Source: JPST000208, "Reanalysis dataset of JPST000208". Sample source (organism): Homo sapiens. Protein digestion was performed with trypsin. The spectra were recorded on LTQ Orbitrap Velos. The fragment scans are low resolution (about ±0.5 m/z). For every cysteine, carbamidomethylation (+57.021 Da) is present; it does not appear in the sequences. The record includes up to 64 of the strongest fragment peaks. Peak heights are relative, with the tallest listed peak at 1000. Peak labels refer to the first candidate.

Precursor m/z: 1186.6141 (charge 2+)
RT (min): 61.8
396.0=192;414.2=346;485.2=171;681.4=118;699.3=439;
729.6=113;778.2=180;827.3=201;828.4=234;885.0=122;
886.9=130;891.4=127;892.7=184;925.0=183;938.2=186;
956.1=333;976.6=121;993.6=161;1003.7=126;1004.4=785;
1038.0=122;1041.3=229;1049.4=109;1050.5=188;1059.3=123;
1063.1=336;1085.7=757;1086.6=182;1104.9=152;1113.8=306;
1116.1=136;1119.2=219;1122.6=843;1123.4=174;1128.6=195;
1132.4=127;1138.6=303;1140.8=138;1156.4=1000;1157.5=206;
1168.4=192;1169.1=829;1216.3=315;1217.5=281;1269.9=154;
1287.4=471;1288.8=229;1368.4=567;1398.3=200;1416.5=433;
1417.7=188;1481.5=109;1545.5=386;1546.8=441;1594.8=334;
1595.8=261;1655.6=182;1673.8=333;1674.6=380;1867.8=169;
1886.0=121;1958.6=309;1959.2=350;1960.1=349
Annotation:
1156.4  b10
1122.6  y19(2+)
1004.4  y8
1368.4  b12
1287.4  y11
699.3  b6
1416.5  y12
1545.5  y13
1674.6  y14 13C
1959.2  y16
1960.1  y16 13C
414.2  b4
1063.1  b18(2+)
1594.8  b14
956.1  b8
1673.8  y14
1216.3  y10
1217.5  y10 13C
1595.8  b14 13C
828.4  y14-18(2+)
1119.2  y9
1157.5  b10 13C
827.3  b7
396.0  b4-18
938.2  b8-18
1655.6  y14-18
778.2  y6
1867.8  b16
886.9  y15(2+)
891.4  y7
1481.5  b13
Peptide candidates:
1. KGLDWVKEEAPDILCLQETK - firm, 99%
Mods: only the fixed ones; Elemental formula: C105H170N26O34S; Calculated monoisotopic mass: 2371.2093 Da; Precursor error: +1.8 ppm; Share of listed intensity explained: 60%; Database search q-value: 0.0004; From protein: DNA repair nuclease/redox regulator APEX1 (APEX1, P27695)